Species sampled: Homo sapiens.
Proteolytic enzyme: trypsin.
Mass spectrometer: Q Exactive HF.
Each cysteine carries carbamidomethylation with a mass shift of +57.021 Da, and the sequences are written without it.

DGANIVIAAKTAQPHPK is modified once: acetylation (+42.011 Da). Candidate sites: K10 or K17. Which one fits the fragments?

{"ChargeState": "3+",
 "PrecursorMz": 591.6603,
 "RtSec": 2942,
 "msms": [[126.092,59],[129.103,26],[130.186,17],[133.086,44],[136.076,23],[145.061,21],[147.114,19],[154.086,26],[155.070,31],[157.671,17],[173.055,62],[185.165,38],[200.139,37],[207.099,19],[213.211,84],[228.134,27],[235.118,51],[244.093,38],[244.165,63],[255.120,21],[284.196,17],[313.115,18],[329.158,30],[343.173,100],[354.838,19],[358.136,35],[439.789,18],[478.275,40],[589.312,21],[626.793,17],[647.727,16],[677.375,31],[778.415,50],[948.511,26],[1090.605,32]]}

Modification site K10, peptide DGANIVIAAK[Acetyl]TAQPHPK. y2 at 244.165, y4 at 478.275 and y7 at 778.415 can be matched with the modification on K10, but not with it on K17.

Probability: 99%
Ions assigned: 126.092 -> immonium K(ac)-NH3, 129.103 -> y1-H2O, 145.061 -> a2, 147.114 -> y1, 173.055 -> b2, 244.093 -> b3, 244.165 -> y2, 284.196 -> internal-VIA, 358.136 -> b4, 478.275 -> y4, 589.312 -> y5-NH3, 677.375 -> y6, 778.415 -> y7, 948.511 -> y8, 1090.605 -> y10